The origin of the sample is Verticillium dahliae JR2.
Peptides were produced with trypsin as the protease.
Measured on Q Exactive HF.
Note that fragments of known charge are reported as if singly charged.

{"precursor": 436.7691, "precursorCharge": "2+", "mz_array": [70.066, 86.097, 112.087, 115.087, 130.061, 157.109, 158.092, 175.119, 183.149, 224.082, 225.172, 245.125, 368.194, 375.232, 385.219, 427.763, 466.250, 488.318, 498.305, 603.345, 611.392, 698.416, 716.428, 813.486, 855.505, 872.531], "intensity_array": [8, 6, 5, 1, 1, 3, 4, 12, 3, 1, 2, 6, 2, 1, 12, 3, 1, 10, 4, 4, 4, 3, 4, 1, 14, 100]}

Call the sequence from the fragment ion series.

Neutral mass 871.524 Da (precursor m/z 436.7691, 2+).

y ladder, starting at 19.018 for water plus a proton, read from the C-terminus:
y1 175.119: +156.101 = R
y3 375.232: +200.113 = a gap (could be L/I + S, or T + V, in either order)
y4 488.318: +113.086 = L/I
y5 603.345: +115.027 = D
y6 716.428: +113.083 = L/I
Step from the last y ion to MH+: 156.10 = R

The b-ion series, read from the N-terminus, with a start of 1.007 (one proton):
b? 385.219: +384.212 = a gap, left open
b? 498.305: +113.086 = L/I
b? 611.392: +113.087 = L/I
b? 698.416: +87.024 = S
MH+ - H2O - last b ion: 156.10 = R

The matching sequence is RIDIISR, which has a calculated mass of 871.524 Da. The ladders do not distinguish L from I.

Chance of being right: 0.99
Assignments: 86.097 is imm(L/I); 112.087 is imm(R-NH3); 157.109 is y1-H2O; 158.092 is y1-NH3; 175.119 is y1; 245.125 is y2-NH3; 368.194 is b3-NH3; 375.232 is y3; 385.219 is b3; 427.763 is precursor-H2O(2+); 488.318 is y4; 498.305 is b4; 603.345 is y5; 611.392 is b5; 698.416 is b6; 716.428 is y6; 872.531 is precursor